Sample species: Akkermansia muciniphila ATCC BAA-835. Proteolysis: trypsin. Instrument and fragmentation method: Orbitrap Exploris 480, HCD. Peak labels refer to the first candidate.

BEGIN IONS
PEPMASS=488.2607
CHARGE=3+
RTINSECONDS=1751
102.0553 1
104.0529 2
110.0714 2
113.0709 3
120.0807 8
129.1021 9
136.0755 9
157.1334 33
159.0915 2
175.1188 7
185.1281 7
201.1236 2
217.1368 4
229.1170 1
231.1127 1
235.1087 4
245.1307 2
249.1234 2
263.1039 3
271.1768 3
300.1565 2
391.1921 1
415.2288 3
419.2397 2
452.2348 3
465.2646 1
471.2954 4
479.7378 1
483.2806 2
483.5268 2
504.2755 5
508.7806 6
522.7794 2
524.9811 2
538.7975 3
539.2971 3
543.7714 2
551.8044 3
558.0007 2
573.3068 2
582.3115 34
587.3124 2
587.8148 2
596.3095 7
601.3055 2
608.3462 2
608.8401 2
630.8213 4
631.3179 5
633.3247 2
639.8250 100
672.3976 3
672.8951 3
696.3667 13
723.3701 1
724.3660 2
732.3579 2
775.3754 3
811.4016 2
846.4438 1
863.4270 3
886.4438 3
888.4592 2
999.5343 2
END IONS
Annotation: 102.0553 [Imm-E], 120.0807 [Imm-F], 157.1334 [a2+], 185.1281 [b2+], 201.1236 [int(LD-CO)], 229.1170 [int(LD)], 235.1087 [int(DF-CO)], 263.1039 [int(DF)], 300.1565 [b3+], 391.1921 [y3+], 452.2348 [y7++], 504.2755 [y4+], 508.7806 [y8++], 573.3068 [y9-H2O++], 582.3115 [y9++], 630.8213 [y10-H2O++], 631.3179 [y10-NH3++], 633.3247 [y5+], 639.8250 [y10++], 696.3667 [y11++], 886.4438 [y7-NH3+]
Likeliest peptide: ALDFLNREIRES
Chance of being right: 99%
Precursor error: +1.8 ppm | Intensity explained: 67% | Backbone bonds with an ion: 8 of 11 | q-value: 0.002 | Taxon: Akkermansia muciniphila | Order not shown by the fragments: N6-R7, R10-S12